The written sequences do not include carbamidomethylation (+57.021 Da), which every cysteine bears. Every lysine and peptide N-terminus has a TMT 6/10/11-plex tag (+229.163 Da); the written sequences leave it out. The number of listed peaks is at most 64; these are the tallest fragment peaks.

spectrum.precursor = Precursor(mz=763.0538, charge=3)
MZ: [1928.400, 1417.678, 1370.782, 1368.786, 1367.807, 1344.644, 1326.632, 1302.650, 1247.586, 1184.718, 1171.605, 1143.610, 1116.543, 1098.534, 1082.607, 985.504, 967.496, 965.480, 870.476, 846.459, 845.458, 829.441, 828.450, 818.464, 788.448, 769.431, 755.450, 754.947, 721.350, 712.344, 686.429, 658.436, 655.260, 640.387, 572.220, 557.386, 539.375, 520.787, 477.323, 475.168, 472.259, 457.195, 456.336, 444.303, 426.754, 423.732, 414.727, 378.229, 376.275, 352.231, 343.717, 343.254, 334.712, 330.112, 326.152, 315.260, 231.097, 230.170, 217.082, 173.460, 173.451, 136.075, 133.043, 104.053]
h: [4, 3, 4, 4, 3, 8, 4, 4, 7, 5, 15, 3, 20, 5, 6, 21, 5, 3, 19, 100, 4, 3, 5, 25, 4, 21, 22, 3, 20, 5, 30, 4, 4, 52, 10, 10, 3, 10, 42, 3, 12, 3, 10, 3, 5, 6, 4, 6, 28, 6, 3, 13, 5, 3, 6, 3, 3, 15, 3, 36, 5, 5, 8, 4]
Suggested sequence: LLTECPPMMDTEYTK (99%)
Theoretical neutral mass: 2286.1352 Da
Precursor error: +1.9 ppm
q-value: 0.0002
Organism: Homo sapiens
Order not fixed by the main ion series: none
Assignments: 104.053 is imm(M); 133.043 is imm(C(cam)); 136.075 is imm(Y); 217.082 is internal DT; 230.170 is cleaved tag; 231.097 is internal TE; 315.260 is a1; 326.152 is internal PPM; 343.254 is b1; 376.275 is y1; 456.336 is b2; 457.195 is internal PPMM; 475.168 is internal PMMD; 477.323 is y2; 539.375 is b3-18; 557.386 is b3; 572.220 is internal PPMMD; 640.387 is y3; 658.436 is a4; 686.429 is b4; 712.344 is y10-18^2+; 721.350 is y10^2+; 769.431 is y4; 818.464 is a5; 828.450 is b5-18; 846.459 is b5; 870.476 is y5; 967.496 is y6-18; 985.504 is y6; 1098.534 is y7-18; 1116.543 is y7; 1143.610 is a8; 1171.605 is b8; 1247.586 is y8; 1302.650 is b9; 1326.632 is y9-18; 1344.644 is y9; 1417.678 is b10

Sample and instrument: The biological material was derived from Homo sapiens. The sample: material: sperm from semen; clinical group: normal. Proteins were digested with trypsin. Spectra from Orbitrap Fusion, fragmentation method HCD.